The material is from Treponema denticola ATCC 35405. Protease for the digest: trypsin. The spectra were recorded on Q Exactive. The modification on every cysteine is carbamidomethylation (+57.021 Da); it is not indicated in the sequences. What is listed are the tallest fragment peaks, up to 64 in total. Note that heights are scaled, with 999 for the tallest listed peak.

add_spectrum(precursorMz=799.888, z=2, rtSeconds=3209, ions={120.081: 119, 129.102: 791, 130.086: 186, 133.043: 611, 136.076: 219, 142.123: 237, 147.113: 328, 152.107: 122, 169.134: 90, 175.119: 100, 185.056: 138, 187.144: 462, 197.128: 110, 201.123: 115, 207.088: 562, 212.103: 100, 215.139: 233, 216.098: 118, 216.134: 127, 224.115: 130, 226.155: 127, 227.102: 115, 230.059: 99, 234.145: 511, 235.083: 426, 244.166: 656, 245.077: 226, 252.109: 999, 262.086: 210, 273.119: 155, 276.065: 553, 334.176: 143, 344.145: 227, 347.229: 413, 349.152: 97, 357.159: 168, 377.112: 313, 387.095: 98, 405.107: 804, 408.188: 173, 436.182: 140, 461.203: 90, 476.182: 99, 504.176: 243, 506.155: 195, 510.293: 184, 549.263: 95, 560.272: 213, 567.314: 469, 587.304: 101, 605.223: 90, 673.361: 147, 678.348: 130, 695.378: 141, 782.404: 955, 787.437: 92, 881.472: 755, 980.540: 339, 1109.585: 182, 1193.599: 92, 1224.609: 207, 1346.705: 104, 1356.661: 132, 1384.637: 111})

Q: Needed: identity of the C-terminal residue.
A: K, lysine.

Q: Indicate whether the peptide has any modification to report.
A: No modification to report.

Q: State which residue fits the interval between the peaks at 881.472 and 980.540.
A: That is a gap of 99.068, so it matches valine (V) (residue mass 99.068).

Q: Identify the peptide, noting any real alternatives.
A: LTCDEVVSQGYLSK
Reliability: 99%
Also possible: none in contention

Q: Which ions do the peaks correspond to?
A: 129.102 = y1-H2O+, 130.086 = y1-NH3+, 133.043 = Imm-C(cam), 136.076 = Imm-Y, 147.113 = y1+, 187.144 = a2+, 197.128 = b2-H2O+, 215.139 = b2+, 216.134 = y2-H2O+, 234.145 = y2+, 273.119 = int SQG, 334.176 = int GYL, 344.145 = int DEV, 347.229 = y3+, 349.152 = int QGY, 357.159 = b3-H2O+, 377.112 = int TCD, 387.095 = int CDE-H2O, 405.107 = int CDE, 436.182 = int SQGY, 504.176 = int CDEV, 506.155 = int TCDE, 510.293 = y4+, 567.314 = y5+, 678.348 = y6-NH3+, 695.378 = y6+, 782.404 = y7+, 881.472 = y8+, 980.540 = y9+, 1109.585 = y10+, 1224.609 = y11+, 1384.637 = y12+